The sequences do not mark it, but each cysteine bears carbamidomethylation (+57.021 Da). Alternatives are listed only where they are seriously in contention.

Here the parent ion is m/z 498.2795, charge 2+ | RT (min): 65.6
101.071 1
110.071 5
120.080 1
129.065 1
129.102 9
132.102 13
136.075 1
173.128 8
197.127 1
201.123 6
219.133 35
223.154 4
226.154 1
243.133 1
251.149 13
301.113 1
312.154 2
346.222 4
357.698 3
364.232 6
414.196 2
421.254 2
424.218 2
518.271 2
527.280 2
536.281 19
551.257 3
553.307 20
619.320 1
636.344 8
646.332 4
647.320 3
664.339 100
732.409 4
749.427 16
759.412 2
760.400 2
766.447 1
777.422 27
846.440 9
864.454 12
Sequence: HLLGDQISL
Conf.: 0.99
Theoretical neutral mass: 994.5447 Da
Share of listed intensity explained: 82%
Order not fixed by the main ion series: H1-L2
Identified fragments:
imm. Q: 101.071
imm. H: 110.071
y1: 132.102
y2-H2O: 201.123
y2: 219.133
a2: 223.154
b2: 251.149
internal GDQ: 301.113
b3-H2O: 346.222
b3: 364.232
internal LGDQ: 414.196
b4: 421.254
b8-NH3^2+: 424.218
b5-H2O: 518.271
b5: 536.281
a6: 636.344
b6-H2O: 646.332
b6: 664.339
a7: 749.427
b7-H2O: 759.412
b7-NH3: 760.400
b7: 777.422
b8-H2O: 846.440
b8: 864.454

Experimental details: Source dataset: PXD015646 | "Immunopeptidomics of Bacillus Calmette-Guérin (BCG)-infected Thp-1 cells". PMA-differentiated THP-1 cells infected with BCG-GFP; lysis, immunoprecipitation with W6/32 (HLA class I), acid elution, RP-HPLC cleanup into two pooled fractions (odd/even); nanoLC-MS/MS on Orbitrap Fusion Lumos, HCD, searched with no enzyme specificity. Sample conditions: organism: Homo sapiens infected with Mycobacterium bovis BCG; strain: THP-1; material: macrophage-like cells (PMA-differentiated); treatment: infection with BCG-GFP; extract: HLA class I-bound peptides (W6/32 immunoprecipitation); fraction: pooled even HPLC fractions. Data were acquired on peptides that had not been treated with a protease. Note that the instrument was Orbitrap Fusion Lumos.